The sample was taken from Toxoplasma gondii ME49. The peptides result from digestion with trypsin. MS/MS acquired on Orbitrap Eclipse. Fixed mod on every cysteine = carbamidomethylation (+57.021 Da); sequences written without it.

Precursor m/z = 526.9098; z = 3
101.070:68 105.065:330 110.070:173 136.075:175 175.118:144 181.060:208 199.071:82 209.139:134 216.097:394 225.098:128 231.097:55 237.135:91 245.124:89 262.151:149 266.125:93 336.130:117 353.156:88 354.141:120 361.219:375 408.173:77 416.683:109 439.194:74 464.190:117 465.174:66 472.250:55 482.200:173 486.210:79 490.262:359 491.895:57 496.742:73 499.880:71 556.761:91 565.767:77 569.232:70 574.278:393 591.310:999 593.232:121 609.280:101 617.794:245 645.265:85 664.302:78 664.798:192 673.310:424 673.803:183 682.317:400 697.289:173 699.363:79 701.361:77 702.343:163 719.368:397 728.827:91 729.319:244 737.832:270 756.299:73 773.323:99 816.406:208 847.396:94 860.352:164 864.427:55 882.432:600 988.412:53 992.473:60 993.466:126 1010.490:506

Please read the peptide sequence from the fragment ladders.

Precursor record: m/z 526.9098 | charge 3+ | neutral mass 1577.708 Da.

y series, C-terminal residue first, counted from water plus a proton (19.018):
y1 175.118: +156.100 = R
y2 262.151: +87.033 = S
y3 361.219: +99.068 = V
y4 490.262: +129.043 = E
y5 591.310: +101.048 = T
y6 719.368: +128.058 = Q
y7 882.432: +163.064 = Y
y8 1010.490: +128.058 = Q
How far from the last y ion to MH+? 568.22 = a gap, left open

b ions, from the N-terminus, starting at a proton (1.007):
b2 216.097: +215.090 = a gap that could be N + T, or Q + S
b ion 569.232: +353.135 = a gap, left open
b ion 697.289: +128.057 = Q
b ion 860.352: +163.063 = Y
b ion 988.412: +128.060 = Q

Together the steps give [215.090 Da][353.135 Da]QYQTEVSR, with each open stretch written as its mass.

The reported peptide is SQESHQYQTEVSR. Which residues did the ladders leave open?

SQ accounts for the 215.090 gap (calc. 215.091).
ESH accounts for the 353.135 gap (calc. 353.134).
Total: 1577.707 Da calculated, 1577.708 Da from the precursor.

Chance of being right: 99%
Annotation: 101.070 = imm(Q) | 110.070 = imm(H) | 136.075 = imm(Y) | 175.118 = y1+ | 199.071 = b2-NH3+ | 216.097 = b2+ | 225.098 = int. SH | 231.097 = int. TE | 245.124 = y2-NH3+ | 262.151 = y2+ | 266.125 = int. HQ | 336.130 = int. ESH-H2O | 353.156 = int. SHQ | 354.141 = int. ESH | 361.219 = y3+ | 472.250 = y4-H2O+ | 482.200 = int. QESH | 490.262 = y4+ | 496.742 = y8-H2O++ | 565.767 = y9-NH3++ | 569.232 = b5+ | 574.278 = y9++ | 591.310 = y5+ | 609.280 = y10-NH3++ | 617.794 = y10++ | 673.310 = y11-H2O++ | 673.803 = y11-NH3++ | 682.317 = y11++ | 697.289 = b6+ | 701.361 = y6-H2O+ | 702.343 = y6-NH3+ | 719.368 = y6+ | 737.832 = y12-NH3++ | 860.352 = b7+ | 864.427 = y7-H2O+ | 882.432 = y7+ | 988.412 = b8+ | 992.473 = y8-H2O+ | 993.466 = y8-NH3+ | 1010.490 = y8+